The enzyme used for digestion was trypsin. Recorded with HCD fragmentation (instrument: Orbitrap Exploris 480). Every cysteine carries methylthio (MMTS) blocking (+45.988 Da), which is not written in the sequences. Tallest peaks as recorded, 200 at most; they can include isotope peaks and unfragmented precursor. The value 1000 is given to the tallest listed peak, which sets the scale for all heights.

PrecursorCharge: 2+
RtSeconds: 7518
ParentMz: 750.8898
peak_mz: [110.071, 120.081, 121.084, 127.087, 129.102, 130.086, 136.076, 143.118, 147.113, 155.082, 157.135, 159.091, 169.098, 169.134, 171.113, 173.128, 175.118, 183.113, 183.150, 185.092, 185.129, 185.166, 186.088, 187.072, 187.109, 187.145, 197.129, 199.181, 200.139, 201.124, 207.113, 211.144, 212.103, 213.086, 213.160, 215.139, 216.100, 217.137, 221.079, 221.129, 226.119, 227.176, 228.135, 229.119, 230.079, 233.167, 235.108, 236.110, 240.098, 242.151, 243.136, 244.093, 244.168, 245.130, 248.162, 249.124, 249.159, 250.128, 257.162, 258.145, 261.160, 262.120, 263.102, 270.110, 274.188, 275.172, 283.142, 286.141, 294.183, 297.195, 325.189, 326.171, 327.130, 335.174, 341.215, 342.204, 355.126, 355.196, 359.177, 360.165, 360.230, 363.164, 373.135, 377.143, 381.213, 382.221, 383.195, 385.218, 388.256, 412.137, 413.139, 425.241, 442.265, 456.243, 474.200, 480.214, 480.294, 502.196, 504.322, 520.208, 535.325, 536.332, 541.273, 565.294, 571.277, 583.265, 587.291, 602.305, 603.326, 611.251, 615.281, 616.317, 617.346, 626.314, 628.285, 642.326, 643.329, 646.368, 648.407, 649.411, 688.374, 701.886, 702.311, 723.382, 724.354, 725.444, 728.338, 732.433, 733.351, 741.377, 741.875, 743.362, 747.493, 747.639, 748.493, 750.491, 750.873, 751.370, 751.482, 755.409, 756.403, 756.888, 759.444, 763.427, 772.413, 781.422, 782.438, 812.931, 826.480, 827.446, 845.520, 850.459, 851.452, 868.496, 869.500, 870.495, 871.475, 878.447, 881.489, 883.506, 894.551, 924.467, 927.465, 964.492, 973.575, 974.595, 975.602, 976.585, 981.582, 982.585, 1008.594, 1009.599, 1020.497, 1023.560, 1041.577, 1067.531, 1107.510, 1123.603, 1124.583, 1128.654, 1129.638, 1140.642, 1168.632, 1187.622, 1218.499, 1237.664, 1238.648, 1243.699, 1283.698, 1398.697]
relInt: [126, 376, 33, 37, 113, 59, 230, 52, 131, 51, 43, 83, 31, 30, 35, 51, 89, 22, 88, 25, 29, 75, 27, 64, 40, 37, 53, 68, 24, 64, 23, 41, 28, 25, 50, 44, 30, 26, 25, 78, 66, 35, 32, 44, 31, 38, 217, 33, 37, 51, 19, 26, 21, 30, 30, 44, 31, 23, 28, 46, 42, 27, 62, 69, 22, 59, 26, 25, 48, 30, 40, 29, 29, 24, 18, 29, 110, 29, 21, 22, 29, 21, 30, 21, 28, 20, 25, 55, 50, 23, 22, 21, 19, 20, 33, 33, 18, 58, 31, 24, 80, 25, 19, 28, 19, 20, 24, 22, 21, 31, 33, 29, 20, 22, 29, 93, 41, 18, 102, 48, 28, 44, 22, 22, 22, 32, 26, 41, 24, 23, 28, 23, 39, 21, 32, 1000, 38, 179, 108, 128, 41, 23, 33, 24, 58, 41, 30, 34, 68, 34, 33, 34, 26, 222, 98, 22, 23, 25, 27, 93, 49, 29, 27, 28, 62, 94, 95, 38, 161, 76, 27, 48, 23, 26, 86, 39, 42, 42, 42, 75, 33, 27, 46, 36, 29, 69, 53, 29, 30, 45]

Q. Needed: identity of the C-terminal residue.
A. K, that is, lysine.

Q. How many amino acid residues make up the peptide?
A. 13 residues in total.

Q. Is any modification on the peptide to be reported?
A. No reportable modification.

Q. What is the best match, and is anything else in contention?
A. EGADFILLNFSFK 99%

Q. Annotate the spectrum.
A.
147.113 → y1+
294.183 → y2+
381.213 → y3+
642.326 → y5+
755.409 → y6+
868.496 → y7+
981.582 → y8+
1128.654 → y9+
187.072 → b2+
373.135 → b4+
520.208 → b5+
129.102 → y1-H2O+
130.086 → y1-NH3+
240.098 → b3-H2O+
355.126 → b4-H2O+
502.196 → b5-H2O+
615.281 → b6-H2O+
244.093 → internal GAD
120.081 → imm F
121.084 → imm F iso1
643.329 → y5+ iso1
869.500 → y7+ iso1
982.585 → y8+ iso1

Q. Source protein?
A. E2 ubiquitin-conjugating enzyme (Ube2q1, F7FI50), residues 310 to 322.